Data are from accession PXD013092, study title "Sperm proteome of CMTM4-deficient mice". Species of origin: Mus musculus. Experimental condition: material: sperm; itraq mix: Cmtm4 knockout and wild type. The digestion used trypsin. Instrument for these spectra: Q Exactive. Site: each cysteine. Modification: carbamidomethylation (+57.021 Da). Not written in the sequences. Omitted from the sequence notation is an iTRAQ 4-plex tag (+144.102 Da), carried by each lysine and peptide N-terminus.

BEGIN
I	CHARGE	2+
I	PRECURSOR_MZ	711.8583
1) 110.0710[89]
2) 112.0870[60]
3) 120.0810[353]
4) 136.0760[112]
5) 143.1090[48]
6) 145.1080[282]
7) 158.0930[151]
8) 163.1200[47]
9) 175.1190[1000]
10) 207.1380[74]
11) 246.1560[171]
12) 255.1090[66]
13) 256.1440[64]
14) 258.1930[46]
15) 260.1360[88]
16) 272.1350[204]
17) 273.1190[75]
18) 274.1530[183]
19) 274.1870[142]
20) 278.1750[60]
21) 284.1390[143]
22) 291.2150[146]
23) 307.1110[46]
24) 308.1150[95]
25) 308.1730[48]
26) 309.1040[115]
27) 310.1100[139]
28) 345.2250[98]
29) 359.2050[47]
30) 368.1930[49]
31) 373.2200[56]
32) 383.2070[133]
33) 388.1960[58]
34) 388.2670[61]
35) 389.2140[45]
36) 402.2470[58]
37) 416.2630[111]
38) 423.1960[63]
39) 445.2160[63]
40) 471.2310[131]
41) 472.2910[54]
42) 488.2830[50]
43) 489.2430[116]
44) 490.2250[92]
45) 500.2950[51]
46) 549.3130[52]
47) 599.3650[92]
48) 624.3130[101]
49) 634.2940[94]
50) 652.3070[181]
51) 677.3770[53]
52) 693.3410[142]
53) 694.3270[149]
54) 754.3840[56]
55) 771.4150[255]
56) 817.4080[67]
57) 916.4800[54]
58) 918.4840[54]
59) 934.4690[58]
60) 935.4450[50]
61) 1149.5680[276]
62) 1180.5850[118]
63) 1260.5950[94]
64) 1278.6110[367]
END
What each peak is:
175.1190 y1
145.1080 intact tag
1149.5680 y10
771.4150 y6
272.1350 y2-H2O
274.1530 b1
652.3070 b5
246.1560 a1
158.0930 y1-NH3
284.1390 PW internal
383.2070 PWV internal
471.2310 b4-H2O
489.2430 b4
136.0760 immonium Y
624.3130 a5
634.2940 b5-H2O
273.1190 y2-NH3
256.1440 PW-CO internal
112.0870 immonium R-NH3
388.1960 b3
754.3840 y6-NH3
935.4450 b7
488.2830 y4
389.2140 y3
First choice: EGGTYPWVVDR (very strong)
Chemical formula: C62[13C]3H95N16[15N]O19; Monoisotopic mass: 1421.7061 Da; Matched intensity: 52%; Bonds covered: 7 of 10; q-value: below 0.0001; Precursor neutral mass: 1421.702 Da; Residues whose order the peaks leave open: P6-W7, V9-D10